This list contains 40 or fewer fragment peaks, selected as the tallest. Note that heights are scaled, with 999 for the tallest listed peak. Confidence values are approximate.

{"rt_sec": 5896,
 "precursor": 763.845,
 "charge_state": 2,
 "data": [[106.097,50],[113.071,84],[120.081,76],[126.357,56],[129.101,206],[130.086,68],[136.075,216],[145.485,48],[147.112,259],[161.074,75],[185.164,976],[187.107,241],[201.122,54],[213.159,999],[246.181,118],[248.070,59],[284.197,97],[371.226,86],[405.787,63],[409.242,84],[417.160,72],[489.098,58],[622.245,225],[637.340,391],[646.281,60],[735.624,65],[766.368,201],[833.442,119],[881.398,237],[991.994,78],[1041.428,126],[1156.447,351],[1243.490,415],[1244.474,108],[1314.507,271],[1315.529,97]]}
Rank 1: VLASN[+0.9840]C[+57.0215]DEPMYVK
Assignment confidence: 99%
Modifications: deamidation on N5 and carbamidomethylation on C6
Formula: C65H103N15O23S2
Calculated mass: 1525.6793 Da
Protein: Small ribosomal subunit protein eS12 (RPS12, P25398)
Organism: Homo sapiens
Neutral mass: 1525.675 Da
Matched peaks: b2 = 213.159 | a2 = 185.164 | y10 = 1243.490 | y5 = 637.340 | y9 = 1156.447 | y11 = 1314.507 | y1 = 147.112 | y7 = 881.398 | y10++ = 622.245 | imm. Y = 136.075 | y1-H2O = 129.101 | y6 = 766.368 | y8 = 1041.428 | y2 = 246.181 | b3 = 284.197 | b4 = 371.226 | y3 = 409.242 | y1-NH3 = 130.086 | b6 = 646.281

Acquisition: The biological material was derived from Homo sapiens. Recorded for this sample: material: colorectal tissue, microdissected cells (FFPE); clinical group: normal mucosa. The technique used to fragment the peptides was HCD.